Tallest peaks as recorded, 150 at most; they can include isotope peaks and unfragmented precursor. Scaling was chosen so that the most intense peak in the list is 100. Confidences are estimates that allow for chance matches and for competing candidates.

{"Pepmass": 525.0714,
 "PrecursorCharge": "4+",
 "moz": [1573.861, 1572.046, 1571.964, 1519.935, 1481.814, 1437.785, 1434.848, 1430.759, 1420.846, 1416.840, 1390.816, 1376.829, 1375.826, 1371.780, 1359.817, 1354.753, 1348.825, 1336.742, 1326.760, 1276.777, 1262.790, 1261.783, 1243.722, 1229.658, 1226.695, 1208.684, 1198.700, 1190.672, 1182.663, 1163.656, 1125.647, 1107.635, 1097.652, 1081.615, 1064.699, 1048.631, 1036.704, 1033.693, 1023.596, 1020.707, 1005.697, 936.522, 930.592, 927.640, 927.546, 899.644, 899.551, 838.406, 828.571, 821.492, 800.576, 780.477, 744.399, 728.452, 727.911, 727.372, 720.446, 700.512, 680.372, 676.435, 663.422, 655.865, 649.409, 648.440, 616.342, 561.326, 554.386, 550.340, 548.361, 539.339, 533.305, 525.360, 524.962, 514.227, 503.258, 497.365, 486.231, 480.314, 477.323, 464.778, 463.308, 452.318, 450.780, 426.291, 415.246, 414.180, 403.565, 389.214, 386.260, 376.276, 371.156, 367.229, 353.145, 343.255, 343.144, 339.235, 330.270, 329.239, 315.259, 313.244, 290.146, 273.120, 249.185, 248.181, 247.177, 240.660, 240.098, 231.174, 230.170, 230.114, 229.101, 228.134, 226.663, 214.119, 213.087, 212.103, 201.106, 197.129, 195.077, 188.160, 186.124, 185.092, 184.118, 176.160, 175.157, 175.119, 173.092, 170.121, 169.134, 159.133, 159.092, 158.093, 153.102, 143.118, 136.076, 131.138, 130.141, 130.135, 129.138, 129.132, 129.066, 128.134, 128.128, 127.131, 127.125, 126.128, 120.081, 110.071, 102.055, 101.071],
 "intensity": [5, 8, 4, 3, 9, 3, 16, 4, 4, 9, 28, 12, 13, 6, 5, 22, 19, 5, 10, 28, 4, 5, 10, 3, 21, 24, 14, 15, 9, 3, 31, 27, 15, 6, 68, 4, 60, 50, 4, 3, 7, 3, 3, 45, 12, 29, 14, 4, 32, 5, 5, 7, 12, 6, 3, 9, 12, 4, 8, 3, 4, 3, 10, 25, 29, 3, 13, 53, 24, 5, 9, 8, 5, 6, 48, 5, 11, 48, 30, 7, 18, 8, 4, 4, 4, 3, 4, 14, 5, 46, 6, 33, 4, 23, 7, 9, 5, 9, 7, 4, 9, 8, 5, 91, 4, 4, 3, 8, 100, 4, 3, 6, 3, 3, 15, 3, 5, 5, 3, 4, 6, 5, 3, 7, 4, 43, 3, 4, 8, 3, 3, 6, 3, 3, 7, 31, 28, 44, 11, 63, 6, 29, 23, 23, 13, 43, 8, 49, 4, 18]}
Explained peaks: imm. Q at 101.071, imm. H at 110.071, tag reporter at 126.128, tag reporter at 127.125, tag reporter at 127.131, tag reporter at 128.128, tag reporter at 128.134, tag reporter at 129.132, tag reporter at 129.138, tag reporter at 130.135, tag reporter at 130.141, tag reporter at 131.138, intact tag at 230.170, intact tag iso1 at 231.174, a1 at 315.259, b1 at 343.255, int PDTG at 371.156, y1 at 376.276, y2 at 463.308, y3 at 550.340, y4 at 663.422, b2 at 700.512, y5 at 720.446, a3 at 800.576, y6 at 821.492, b3 at 828.571, a4 at 899.644, b4 at 927.640, y7 at 936.522, a5 at 1036.704, b5 at 1064.699, b7 at 1276.777, b8-H2O at 1359.817, b9-H2O at 1416.840, b9 at 1434.848
ID: [+229.1629]-LK[+229.1629]QVHPDTGISSK[+229.1629] 99%
Precursor error: +0.1 ppm | Share of listed intensity explained: 44% | Bonds covered: 12 of 12 | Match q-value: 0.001 | Measured neutral mass: 2096.256 Da | Cleavage: one end was not made by the enzyme

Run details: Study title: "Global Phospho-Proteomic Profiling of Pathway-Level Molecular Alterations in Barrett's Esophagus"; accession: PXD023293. Taxon: Homo sapiens. Sample conditions: material: esophageal biopsy; multiplexed: Barrett's esophagus, paired adjacent normal and non-Barrett's control biopsies. Enzyme: trypsin. Run on Q Exactive HF-X. These are deconvoluted peaks, so an ion of higher charge, the precursor included, can appear at its 1+ m/z.